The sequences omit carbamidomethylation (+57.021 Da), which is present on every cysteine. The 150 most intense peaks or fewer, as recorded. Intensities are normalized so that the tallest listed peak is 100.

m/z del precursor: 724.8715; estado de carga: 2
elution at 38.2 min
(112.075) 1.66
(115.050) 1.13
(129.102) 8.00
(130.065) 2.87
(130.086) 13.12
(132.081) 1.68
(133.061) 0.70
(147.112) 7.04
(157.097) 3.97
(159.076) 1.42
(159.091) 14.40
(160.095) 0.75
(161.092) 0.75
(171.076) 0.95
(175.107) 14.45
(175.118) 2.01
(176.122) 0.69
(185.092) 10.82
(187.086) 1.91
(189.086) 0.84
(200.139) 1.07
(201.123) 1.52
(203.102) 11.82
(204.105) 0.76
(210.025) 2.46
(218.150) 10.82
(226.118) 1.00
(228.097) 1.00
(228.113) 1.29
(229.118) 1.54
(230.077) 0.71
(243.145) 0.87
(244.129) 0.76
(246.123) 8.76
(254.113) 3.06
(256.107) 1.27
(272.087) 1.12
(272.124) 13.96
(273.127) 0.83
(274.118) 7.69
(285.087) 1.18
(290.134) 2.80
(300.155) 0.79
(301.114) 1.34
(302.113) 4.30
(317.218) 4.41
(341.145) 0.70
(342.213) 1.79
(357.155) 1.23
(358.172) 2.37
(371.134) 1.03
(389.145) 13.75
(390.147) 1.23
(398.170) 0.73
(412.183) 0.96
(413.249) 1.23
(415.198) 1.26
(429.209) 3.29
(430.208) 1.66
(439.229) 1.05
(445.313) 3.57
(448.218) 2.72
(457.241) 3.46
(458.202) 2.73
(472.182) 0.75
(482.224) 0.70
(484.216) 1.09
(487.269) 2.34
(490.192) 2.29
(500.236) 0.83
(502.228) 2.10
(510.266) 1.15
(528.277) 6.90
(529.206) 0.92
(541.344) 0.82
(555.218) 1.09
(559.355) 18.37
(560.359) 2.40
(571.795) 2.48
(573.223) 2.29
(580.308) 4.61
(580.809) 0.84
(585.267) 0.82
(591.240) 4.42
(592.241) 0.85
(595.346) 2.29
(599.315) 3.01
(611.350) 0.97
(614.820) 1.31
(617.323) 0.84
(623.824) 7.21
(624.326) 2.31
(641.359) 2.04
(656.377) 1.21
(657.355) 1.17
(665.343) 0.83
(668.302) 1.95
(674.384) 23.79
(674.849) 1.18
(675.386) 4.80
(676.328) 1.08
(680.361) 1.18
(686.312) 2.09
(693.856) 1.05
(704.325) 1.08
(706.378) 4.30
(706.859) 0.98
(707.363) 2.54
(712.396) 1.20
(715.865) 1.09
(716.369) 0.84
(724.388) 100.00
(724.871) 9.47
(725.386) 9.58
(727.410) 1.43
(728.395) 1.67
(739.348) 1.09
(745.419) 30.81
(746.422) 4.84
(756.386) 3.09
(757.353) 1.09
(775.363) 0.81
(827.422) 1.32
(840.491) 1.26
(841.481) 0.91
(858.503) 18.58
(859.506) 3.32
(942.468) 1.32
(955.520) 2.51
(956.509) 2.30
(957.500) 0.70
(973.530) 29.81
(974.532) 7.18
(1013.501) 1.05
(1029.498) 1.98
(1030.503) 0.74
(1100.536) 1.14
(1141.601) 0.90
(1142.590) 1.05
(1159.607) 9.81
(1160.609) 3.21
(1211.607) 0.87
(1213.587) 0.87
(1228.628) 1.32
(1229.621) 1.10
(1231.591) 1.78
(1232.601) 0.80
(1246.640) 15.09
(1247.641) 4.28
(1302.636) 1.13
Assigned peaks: 147.11 y1+, 218.15 y2+, 317.22 y3+, 445.31 y4+, 559.36 y5+, 674.38 y6+, 745.42 y7+, 858.50 y8+, 973.53 y9+, 487.27 y9++, 1159.61 y10+, 580.31 y10++, 1246.64 y11+, 623.82 y11++, 203.10 b2+, 290.13 b3+, 591.24 b5+, 704.33 b6+, 775.36 b7+, 1231.59 b11+, 1302.64 b12+, 129.10 y1-H2O+, 130.09 y1-NH3+, 200.14 y2-H2O+, 201.12 y2-NH3+, 657.36 y6-NH3+, 728.40 y7-NH3+, 841.48 y8-NH3+, 955.52 y9-H2O+, 956.51 y9-NH3+, 1141.60 y10-H2O+, 1142.59 y10-NH3+, 571.80 y10-NH3++, 1228.63 y11-H2O+, 614.82 y11-H2O++, 665.34 y12-H2O++, 185.09 b2-H2O+, 272.12 b3-H2O+, 458.20 b4-H2O+, 686.31 b6-H2O+, 757.35 b7-H2O+, 1213.59 b11-H2O+, 175.11 a2+, 676.33 a6+, 715.87 precursor-H2O++, 724.87 precursor++, 161.09 int(TS-CO), 171.08 int(TS-H2O), 189.09 int(TS), 229.12 int(DL), 230.08 int(N[+0.9840]N), 243.15 int(NK), 246.12 int(SW-CO), 256.11 int(SW-H2O), 274.12 int(SW), 300.16 int(DLA), 301.11 int(AN[+0.9840]N), 302.11 int(WD), 342.21 int(NKV), 358.17 int(N[+0.9840]NK), 371.13 int(SWD-H2O), 389.15 int(SWD), 413.25 int(NKVA), 415.20 int(WDL), 429.21 int(AN[+0.9840]NK), 457.24 int(N[+0.9840]NKV), 490.19 int(TSWD), 502.23 int(SWDL), 159.09 Imm-W, 160.10 Imm-W M+1, 204.11 b2+ M+1, 273.13 b3-H2O+ M+1, 390.15 int(SWD) M+1, 430.21 int(AN[+0.9840]NK) M+1, 560.36 y5+ M+1, 580.81 y10++ M+1, 592.24 b5+ M+1, 624.33 y11++ M+1, 675.39 y6+ M+1, 716.37 precursor-H2O++ M+1, 746.42 y7+ M+1, 859.51 y8+ M+1, 974.53 y9+ M+1, 1160.61 y10+ M+1, 1229.62 y11-H2O+ M+1, 1232.60 b11+ M+1, 1247.64 y11+ M+1
Candidate peptides:
1. TTSWDLAN[+0.9840]NKVAK, probability 95%
PTMs: deamidation on N8; Molecular formula: C63H101N17O22; Calculated mass: 1447.7307 Da; Error: -1.6 ppm; Matched intensity: 68%; From protein: Lectin (LE1, P05046); Location: 183-195; Species: Glycine max

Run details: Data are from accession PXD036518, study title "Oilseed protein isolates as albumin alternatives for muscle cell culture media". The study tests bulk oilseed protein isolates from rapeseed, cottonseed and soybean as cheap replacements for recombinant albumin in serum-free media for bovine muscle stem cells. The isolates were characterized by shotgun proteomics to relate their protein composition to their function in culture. Proteins were cut into peptides with trypsin. The measurements used Orbitrap Exploris 480 as the mass spectrometer and HCD for fragmentation.